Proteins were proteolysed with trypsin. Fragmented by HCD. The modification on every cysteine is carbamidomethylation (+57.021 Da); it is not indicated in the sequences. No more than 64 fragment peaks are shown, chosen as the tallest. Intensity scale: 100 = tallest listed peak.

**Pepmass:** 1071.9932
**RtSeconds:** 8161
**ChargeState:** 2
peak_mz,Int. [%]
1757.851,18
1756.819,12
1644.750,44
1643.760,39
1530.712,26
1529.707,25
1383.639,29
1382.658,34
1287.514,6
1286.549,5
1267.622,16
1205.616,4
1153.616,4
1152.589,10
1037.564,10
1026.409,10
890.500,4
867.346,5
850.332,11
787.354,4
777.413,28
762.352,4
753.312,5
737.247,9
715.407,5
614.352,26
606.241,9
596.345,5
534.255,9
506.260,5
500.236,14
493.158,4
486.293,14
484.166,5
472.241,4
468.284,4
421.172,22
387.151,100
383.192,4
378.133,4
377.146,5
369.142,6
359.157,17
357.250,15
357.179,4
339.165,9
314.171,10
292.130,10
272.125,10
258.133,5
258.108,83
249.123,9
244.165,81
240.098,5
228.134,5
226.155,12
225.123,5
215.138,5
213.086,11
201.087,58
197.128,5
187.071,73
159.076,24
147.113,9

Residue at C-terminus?
K (lysine).

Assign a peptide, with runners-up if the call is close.
#1 DAAEINFDDDFLYQEIPK: confident, 99%

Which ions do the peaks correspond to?
| m/z | ion |
|---|---|
| 147.113 | y1 |
| 244.165 | y2 |
| 357.250 | y3 |
| 486.293 | y4 |
| 614.352 | y5 |
| 777.413 | y6 |
| 890.500 | y7 |
| 1037.564 | y8 |
| 1152.589 | y9 |
| 1267.622 | y10 |
| 1382.658 | y11 |
| 1529.707 | y12 |
| 1643.760 | y13 |
| 187.071 | b2 |
| 258.108 | b3 |
| 387.151 | b4 |
| 500.236 | b5 |
| 226.155 | y2-H2O |
| 468.284 | y4-H2O |
| 596.345 | y5-H2O |
| 240.098 | b3-H2O |
| 369.142 | b4-H2O |
| 159.076 | a2 |
| 359.157 | a4 |
| 472.241 | a5 |
| 201.087 | AE internal |
| 228.134 | IN internal |
| 272.125 | AAE internal |
| 292.130 | YQ internal |
| 314.171 | AEI internal |
| 339.165 | EIN-H2O internal |
| 357.179 | EIN internal |
| 377.146 | NFD internal |
| 421.172 | YQE internal |
| 493.158 | FDDD internal |
| 534.255 | LYQE internal |
| 1530.712 | y12 iso1 |
| 1644.750 | y13 iso1 |

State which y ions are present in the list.
y1, y2, y3, y4, y5, y6, y7, y8, y9, y10, y11, y12 and y13.

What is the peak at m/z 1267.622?
m/z 1267.622 is y10: the last 10 residues (DDFLYQEIPK), charge 1+.

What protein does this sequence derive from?
tRNA-specific adenosine deaminase (B9G79_17820, A0A1Z3NCU8, Bdellovibrio bacteriovorus), residues 105 to 122.